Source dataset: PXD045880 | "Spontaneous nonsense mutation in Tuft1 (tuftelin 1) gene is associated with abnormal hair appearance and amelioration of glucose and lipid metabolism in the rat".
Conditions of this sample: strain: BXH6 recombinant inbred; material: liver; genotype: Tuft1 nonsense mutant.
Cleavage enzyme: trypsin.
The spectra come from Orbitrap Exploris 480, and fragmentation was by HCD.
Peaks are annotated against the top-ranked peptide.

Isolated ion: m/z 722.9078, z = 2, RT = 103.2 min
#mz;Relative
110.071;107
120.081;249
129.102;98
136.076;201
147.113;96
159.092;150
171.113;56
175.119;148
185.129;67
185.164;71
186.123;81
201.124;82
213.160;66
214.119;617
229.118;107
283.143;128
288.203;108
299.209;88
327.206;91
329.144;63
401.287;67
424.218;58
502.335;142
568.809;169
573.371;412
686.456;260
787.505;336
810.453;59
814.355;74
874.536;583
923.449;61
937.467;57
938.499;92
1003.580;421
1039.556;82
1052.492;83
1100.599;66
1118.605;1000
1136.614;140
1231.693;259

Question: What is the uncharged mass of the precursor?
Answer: The m/z less the proton mass (1.00728), all multiplied by 2, is 1443.801 Da.

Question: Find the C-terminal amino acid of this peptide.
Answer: It is arginine (R).

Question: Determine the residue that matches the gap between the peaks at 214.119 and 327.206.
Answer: They sit 113.087 apart, and that matches leucine or isoleucine (L/I) (residue mass 113.084).

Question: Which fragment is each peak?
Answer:
175.119: y1 +R
288.203: y2 +L
401.287: y3 +I
502.335: y4 +T
573.371: y5 +A
686.456: y6 +I
787.505: y7 +T
874.536: y8 +S
1003.580: y9 +E
1118.605: y10 +D
1231.693: y11 +L
214.119: b3 +GGV
327.206: b4 +L
1100.599: y10-18
424.218: b5-18
186.123: a3
299.209: a4
185.129: IA internal
185.164: VL-28 internal
201.124: LD-28 internal
213.160: VL internal
229.118: LD internal

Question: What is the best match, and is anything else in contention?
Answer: {"GGVLDESTIATILR": "very strong, 99%"}

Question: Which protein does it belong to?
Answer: Serine/threonine-protein kinase OSR1 (Oxsr1, A0A8I5ZNK2), residues 115 to 128.

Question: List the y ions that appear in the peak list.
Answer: y1, y2, y3, y4, y5, y6, y7, y8, y9, y10 and y11.

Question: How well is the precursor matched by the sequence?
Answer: From the calculated m/z, 722.9039, an error of +5.4 ppm follows.